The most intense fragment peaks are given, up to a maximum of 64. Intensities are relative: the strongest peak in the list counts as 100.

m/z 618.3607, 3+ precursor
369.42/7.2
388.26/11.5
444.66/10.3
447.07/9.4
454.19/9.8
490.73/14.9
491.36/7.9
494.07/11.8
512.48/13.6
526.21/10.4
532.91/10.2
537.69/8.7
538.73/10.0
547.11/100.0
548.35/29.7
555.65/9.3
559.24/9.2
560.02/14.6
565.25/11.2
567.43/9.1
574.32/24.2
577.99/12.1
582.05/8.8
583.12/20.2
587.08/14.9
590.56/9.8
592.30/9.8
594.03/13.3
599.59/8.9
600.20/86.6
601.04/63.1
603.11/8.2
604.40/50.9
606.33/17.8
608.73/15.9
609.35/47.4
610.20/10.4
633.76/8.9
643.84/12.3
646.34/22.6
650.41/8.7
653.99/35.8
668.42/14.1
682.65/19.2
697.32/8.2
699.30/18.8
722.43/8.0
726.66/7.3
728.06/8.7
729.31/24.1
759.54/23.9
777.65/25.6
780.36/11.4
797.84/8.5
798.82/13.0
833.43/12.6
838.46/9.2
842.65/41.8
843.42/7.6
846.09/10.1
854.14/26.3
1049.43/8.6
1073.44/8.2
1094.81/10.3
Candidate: GIEVGLAHGFLLVGPFVK (0.99)
Mods: none
Formula: C90H141N21O21
Theoretical neutral mass: 1852.0611 Da
Error: -0.4 ppm
Bonds covered: 7 of 17
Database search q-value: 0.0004
Observed mass: 1852.060 Da
Stretches of unproven order: G1-V4, G5-F10, P15-V17
Assignments: 491.36 is b10^2, 547.11 is y5, 604.40 is b12^2, 646.34 is y6, 653.99 is b13^2, 682.65 is b14^2, 728.06 is y14^2, 759.54 is y7, 777.65 is y15^2 or b8, 854.14 is b17^2

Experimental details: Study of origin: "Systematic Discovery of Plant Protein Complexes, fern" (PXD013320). The sample was prepared from Ceratopteris richardii. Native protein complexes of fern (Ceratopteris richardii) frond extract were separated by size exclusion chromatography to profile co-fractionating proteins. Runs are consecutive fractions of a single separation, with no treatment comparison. Conditions of this sample: run type: fraction series; material: frond extract; extract: native extract, size exclusion chromatography. Protease for the digest: trypsin. The mass spectrometer used for acquisition was Orbitrap Fusion. Fragment tolerance: 0.5 m/z.